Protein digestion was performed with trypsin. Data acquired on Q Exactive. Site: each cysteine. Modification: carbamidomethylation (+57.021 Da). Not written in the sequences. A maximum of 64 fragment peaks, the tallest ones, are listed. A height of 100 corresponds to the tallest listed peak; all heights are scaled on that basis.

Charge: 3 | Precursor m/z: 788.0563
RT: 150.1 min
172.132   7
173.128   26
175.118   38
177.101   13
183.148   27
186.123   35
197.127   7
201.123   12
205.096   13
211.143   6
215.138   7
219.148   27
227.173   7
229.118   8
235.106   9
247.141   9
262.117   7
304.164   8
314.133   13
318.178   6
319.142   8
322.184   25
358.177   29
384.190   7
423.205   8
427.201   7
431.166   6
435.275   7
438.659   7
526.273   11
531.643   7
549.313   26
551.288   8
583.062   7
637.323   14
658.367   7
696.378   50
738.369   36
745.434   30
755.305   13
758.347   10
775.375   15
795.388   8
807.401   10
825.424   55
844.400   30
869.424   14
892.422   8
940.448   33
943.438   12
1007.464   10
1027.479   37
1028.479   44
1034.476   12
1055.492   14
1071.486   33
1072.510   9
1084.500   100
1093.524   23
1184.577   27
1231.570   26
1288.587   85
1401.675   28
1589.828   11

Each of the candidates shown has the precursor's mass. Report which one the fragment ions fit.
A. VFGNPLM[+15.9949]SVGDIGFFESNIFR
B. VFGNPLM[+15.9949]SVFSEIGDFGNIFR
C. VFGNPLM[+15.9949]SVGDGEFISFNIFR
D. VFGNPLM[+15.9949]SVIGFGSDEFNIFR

D, namely VFGNPLM[+15.9949]SVIGFGSDEFNIFR.

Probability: 99%
Ions assigned:
* 175.118 = y1
* 322.184 = y2
* 435.275 = y3
* 549.313 = y4
* 696.378 = y5
* 825.424 = y6
* 940.448 = y7
* 1027.479 = y8
* 1084.500 = y9
* 1231.570 = y10
* 1288.587 = y11
* 1401.675 = y12
* 247.141 = b2
* 304.164 = b3
* 775.375 = b7
* 807.401 = y6-18
* 758.347 = b7-17
* 844.400 = b8-18
* 219.148 = a2
* 177.101 = internal-FG-28
* 183.148 = internal-PL-28
* 205.096 = internal-FG
* 211.143 = internal-PL
* 262.117 = internal-FN
* 318.178 = internal-IGF
* 358.177 = internal-PLM[+15.9949]
* 1028.479 = y8 isotope